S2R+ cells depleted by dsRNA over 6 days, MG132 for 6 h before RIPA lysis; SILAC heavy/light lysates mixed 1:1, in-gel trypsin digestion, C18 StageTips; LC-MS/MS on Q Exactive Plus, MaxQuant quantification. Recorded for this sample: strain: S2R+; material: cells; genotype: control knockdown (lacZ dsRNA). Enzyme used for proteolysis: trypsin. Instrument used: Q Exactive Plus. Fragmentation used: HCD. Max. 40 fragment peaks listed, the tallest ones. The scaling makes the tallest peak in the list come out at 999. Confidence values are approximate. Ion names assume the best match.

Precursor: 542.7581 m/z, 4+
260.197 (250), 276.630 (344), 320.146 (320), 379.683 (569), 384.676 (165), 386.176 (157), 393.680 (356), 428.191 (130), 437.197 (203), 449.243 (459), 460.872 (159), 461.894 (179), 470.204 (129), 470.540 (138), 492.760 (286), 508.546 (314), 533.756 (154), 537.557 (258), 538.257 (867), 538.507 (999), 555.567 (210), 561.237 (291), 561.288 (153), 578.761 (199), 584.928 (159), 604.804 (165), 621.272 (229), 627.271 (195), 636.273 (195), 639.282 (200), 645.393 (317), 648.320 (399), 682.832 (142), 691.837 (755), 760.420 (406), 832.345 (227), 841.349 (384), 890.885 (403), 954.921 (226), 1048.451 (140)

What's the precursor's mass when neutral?
The neutral mass is 2167.003 Da, from (m/z − 1.00728) × 4.

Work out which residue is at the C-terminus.
Lysine, symbol K.

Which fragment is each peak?
260.197 [y2 +IK], 645.393 [y6], 760.420 [y7 +D], 449.243 [y8++ +H], 492.760 [y9++ +S], 561.288 [y10++ +H], 604.804 [y11++ +S], 648.320 [y12++ +S], 691.837 [y13++ +S], 276.630 [b4++], 639.282 [b5 +S], 320.146 [b5++], 393.680 [b6++ +F], 437.197 [b7++ +S], 636.273 [b11++], 470.204 [b12+++ +H], 508.546 [b13+++ +D], 537.557 [b14+++ +S], 841.349 [b15++ +A], 561.237 [b15+++], 890.885 [b16++ +V], 954.921 [b17++ +Q], 682.832 [y13-H2O++], 621.272 [b5-H2O], 384.676 [b6-H2O++], 428.191 [b7-H2O++], 627.271 [b11-H2O++], 832.345 [b15-H2O++], 538.257 [precursor-H2O++++], 538.507 [precursor-NH3++++], 470.540 [b12+++ isotope]

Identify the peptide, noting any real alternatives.
HREESFSSSHSHDSAVQIK
Posterior probability: 0.99